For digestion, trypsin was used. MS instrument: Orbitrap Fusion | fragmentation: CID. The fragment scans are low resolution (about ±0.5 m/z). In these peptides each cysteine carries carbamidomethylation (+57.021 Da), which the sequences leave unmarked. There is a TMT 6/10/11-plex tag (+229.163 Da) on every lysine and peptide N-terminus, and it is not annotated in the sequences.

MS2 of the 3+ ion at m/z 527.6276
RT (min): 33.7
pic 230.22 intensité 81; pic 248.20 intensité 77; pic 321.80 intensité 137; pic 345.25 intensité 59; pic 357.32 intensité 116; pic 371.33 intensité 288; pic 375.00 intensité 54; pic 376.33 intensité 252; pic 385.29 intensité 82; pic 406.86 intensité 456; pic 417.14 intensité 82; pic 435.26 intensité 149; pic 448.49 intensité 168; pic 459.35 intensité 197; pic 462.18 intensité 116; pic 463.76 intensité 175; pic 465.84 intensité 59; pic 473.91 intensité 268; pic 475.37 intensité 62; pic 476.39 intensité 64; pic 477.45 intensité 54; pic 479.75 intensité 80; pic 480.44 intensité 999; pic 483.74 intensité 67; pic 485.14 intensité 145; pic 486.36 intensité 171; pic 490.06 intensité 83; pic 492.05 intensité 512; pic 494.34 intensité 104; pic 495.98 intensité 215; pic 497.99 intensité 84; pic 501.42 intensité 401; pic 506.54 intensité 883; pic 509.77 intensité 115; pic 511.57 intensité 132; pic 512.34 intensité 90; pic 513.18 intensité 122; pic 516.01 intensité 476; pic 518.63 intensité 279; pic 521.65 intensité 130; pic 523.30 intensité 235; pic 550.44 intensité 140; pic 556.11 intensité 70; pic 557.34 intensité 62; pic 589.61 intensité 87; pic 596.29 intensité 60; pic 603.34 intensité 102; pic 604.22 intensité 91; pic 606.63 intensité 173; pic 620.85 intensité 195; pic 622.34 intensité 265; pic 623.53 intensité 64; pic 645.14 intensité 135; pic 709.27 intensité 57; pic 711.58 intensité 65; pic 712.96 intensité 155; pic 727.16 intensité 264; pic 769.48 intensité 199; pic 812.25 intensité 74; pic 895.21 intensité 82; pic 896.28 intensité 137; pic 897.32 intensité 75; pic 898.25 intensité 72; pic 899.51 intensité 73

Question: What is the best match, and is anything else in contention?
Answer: AHGM[Oxidation]VAM[Oxidation]VFK
Match confidence: 0.99

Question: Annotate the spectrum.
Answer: b3^2 = 248.20, b4^2 = 321.80, b5^2 = 371.33, y1 = 376.33, y4^2 = 385.29, b6^2 = 406.86, b7^2 = 480.44, y2 = 523.30, b9^2 = 603.34, y3 = 622.34, y3 M+1 = 623.53, y4 = 769.48, b6 = 812.25

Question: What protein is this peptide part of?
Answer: Wings apart-like protein homolog (WAPL, Q7Z5K2), residues 696 to 705.

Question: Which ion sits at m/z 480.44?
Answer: You are looking at b7^2 at m/z 480.44, which corresponds to the first 7 residues (AHGMVAM), charge 2+.